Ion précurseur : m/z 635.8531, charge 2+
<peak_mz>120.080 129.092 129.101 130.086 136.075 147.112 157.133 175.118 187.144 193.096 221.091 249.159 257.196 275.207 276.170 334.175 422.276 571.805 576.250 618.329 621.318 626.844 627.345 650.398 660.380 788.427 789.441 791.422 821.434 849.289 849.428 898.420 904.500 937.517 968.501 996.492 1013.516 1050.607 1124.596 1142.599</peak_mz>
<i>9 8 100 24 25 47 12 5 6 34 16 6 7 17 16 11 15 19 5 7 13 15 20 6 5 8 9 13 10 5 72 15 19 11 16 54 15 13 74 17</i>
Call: GYLMRVEFKK
Reliability: 99%
Modified residues: none; Formula: C59H95N15O14S; Calculated monoisotopic mass: 1269.6904 Da; Explained intensity: 78%; Cleavages seen: 6 of 9; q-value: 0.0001; Neutral mass: 1269.692 Da
Identified fragments: 120.080 -> immonium F, 129.101 -> y1-H2O+, 130.086 -> y1-NH3+, 136.075 -> immonium Y, 147.112 -> y1+, 193.096 -> a2+, 221.091 -> b2+, 257.196 -> y2-H2O+, 275.207 -> y2+, 276.170 -> internal FK, 334.175 -> b3+, 422.276 -> y3+, 621.318 -> b5+, 626.844 -> p-H2O++, 627.345 -> p-NH3++, 821.434 -> a7+, 849.428 -> b7+, 937.517 -> y7+, 968.501 -> a8+, 996.492 -> b8+, 1050.607 -> y8+, 1124.596 -> b9+

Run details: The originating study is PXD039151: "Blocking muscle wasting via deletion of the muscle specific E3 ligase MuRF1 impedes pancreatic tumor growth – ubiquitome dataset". Sample origin: Mus musculus. The study asks whether the muscle-specific E3 ubiquitin ligase MuRF1 is required for muscle wasting caused by pancreatic cancer. Wild-type and MuRF1 knockout mice received orthotopic KPC pancreatic tumor cells or saline (sham), and tibialis anterior muscles were collected over tumor progression. This dataset covers the ubiquitinome, measured on pooled muscle samples per group. Sample details: material: tibialis anterior muscle (pooled); extract: diGly (K-ε-GG) ubiquitin remnant peptide enrichment. Protein cleavage by trypsin. Instrument used: Orbitrap Fusion Lumos. Fragmentation used: HCD.